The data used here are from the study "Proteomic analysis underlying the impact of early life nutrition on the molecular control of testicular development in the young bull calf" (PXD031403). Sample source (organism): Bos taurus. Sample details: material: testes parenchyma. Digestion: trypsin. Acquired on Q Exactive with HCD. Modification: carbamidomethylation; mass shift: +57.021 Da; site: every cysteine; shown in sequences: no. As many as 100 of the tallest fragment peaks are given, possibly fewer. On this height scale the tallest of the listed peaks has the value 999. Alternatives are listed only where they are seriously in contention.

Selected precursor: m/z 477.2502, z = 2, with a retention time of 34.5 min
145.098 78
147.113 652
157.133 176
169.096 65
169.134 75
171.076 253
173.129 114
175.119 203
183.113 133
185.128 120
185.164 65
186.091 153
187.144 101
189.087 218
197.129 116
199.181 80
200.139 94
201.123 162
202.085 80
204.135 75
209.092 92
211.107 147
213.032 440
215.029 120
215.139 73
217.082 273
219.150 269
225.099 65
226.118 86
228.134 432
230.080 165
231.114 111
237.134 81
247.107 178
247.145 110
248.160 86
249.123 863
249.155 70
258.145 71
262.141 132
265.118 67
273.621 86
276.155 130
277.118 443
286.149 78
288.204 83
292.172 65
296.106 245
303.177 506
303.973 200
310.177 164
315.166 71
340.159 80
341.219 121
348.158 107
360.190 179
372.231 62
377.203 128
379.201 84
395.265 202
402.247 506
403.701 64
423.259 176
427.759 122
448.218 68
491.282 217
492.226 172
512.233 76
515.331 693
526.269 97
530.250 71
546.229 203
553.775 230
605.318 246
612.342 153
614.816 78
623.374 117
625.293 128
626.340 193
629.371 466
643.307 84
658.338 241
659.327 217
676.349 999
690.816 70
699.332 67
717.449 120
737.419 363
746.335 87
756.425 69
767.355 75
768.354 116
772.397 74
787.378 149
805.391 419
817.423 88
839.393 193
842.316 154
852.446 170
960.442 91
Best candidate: TDNSILYK
Probability correct: 0.90
Alternatives: none
Modified residues: none; Elemental formula: C42H68N10O15; Monoisotopic mass: 952.4866 Da; Error: -0.7 ppm; Bonds covered: 6 of 7; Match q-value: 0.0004; Protein: Adenylate kinase isoenzyme 6 (AK6, A5PJA1); Protein positions: 97-104; Protein's organism: Bos taurus; Order taken from the database: S4-I5
Assigned peaks:
  147.113 y1
  737.419 y6
  217.082 b2
  189.087 a2
  423.259 y3
  852.446 y7
  310.177 y2
  623.374 y5